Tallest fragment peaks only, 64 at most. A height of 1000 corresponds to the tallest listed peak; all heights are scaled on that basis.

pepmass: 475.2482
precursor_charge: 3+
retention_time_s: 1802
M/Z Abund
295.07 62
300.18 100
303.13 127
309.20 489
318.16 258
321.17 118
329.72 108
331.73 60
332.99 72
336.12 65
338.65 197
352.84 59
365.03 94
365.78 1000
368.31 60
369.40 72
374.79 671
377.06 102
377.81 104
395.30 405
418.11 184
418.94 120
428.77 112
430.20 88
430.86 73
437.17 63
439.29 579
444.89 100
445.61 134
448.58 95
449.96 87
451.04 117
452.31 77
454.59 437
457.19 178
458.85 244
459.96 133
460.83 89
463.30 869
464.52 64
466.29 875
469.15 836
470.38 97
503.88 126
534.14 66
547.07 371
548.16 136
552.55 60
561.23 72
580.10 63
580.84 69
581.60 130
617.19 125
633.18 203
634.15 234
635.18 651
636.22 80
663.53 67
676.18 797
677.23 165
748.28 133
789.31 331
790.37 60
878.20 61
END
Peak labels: 303.13 y2 | 338.65 y5²⁺ | 365.78 b4-H2O²⁺ | 374.79 b4²⁺ | 395.30 y6²⁺ | 418.11 y3 | 430.20 b5-H2O²⁺ | 439.29 b5²⁺ | 445.61 y7²⁺ | 469.15 prec-H2O³⁺ | 503.88 b6²⁺ | 534.14 b2 | 547.07 y4 | 548.16 y4+i | 561.23 b7²⁺ | 617.19 b3-H2O | 635.18 b3 | 636.22 b3+i | 676.18 y5 | 677.23 y5+i | 748.28 b4 | 789.31 y6 | 790.37 y6+i
Leading candidate: (+304.21)-QTTIEEDQR
Conf.: 98%
Alternatives: none
Modifications: a TMTpro tag on the N-terminus
Formula: C52[13C]7H99N15[15N]2O23
Theoretical neutral mass: 1422.7275 Da
Error: -3.3 ppm
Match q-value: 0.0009
Protein match: Titin (TTN, Q8WZ42)
Location: 32909-32917
Organism: Homo sapiens
Measured neutral mass: 1422.723 Da
Stretches of unproven order: Q1-T2, Q8-R9

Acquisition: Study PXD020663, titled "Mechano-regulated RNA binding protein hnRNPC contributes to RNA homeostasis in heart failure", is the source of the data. Species of origin: Homo sapiens. Protease: trypsin. MS/MS on Orbitrap Fusion Lumos, fragmentation by CID. Fragment tolerance: 0.5 m/z.